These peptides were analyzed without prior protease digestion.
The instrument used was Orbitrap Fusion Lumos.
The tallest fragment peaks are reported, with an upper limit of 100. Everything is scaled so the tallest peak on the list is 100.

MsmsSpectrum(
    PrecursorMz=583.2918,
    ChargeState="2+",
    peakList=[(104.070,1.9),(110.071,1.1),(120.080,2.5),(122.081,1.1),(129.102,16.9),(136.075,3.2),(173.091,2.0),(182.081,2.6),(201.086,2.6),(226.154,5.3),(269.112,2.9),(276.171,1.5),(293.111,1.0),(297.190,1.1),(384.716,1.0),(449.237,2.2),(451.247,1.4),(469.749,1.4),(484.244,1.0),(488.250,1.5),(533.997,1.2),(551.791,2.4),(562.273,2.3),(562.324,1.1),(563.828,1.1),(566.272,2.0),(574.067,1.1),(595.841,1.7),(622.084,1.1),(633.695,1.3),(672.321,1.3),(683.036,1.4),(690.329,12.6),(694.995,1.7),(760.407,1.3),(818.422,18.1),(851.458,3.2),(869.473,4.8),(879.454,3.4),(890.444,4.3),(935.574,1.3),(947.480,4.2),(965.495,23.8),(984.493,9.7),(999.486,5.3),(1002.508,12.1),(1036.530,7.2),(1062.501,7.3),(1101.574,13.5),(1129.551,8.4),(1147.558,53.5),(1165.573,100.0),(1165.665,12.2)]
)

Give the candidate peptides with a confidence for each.
* EAFKQRHSY | secure, 99%

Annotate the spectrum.
110.071,imm(H)
120.080,imm(F)
136.075,imm(Y)
173.091,a2
182.081,y1
201.086,b2
269.112,y2
449.237,b7++
484.244,b8-NH3++
562.273,y4
672.321,y5-H2O
690.329,y5
760.407,b6
818.422,y6
879.454,b7-H2O
947.480,y7-H2O
965.495,y7
984.493,b8
1036.530,y8
1165.573,parent

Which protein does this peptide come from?
GTPase-activating protein and VPS9 domain-containing protein 1 (GAPVD1, Q14C86, Homo sapiens), residues 885 to 893.

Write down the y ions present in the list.
y1, y2, y4, y5, y6, y7 and y8.

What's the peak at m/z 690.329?
The signal at m/z 690.329 corresponds to y5, namely the last 5 residues (QRHSY), charge 1+.

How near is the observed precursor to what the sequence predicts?
The calculated value is m/z 583.2911, and the resulting error is +1.2 ppm.